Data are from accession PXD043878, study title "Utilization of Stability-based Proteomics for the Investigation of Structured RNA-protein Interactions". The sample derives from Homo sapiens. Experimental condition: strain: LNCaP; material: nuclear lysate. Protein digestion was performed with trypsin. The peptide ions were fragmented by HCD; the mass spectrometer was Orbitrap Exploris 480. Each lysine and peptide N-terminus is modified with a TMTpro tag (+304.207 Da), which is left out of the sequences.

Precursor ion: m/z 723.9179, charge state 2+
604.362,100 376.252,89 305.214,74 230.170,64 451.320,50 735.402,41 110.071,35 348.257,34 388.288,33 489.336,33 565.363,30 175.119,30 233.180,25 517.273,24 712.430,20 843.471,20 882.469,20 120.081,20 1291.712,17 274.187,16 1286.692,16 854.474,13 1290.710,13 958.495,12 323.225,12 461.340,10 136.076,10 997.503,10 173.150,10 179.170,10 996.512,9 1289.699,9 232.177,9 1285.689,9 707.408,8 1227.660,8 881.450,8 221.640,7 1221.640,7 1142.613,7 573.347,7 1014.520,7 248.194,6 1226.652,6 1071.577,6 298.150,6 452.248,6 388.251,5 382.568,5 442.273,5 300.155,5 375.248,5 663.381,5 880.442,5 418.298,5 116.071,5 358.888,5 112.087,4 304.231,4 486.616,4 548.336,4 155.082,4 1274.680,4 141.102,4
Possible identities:
- AIDMFNK | firm
PTMs: only the fixed ones
Calculated mass: 1445.8198 Da
Bond coverage: 6 of 6
Protein's organism: Homo sapiens
Order not fixed by the main ion series: none
Annotation:
| m/z | ion |
|---|---|
| 120.081 | immonium F |
| 305.214 | cleaved tag |
| 348.257 | a1 |
| 376.252 | b1 |
| 451.320 | y1 |
| 461.340 | a2 |
| 489.336 | b2 |
| 548.336 | y2-NH3 |
| 565.363 | y2 |
| 604.362 | b3 |
| 707.408 | a4 |
| 712.430 | y3 |
| 735.402 | b4 |
| 843.471 | y4 |
| 854.474 | a5 |
| 882.469 | b5 |
| 958.495 | y5 |
| 996.512 | b6 |
| 1071.577 | y6 |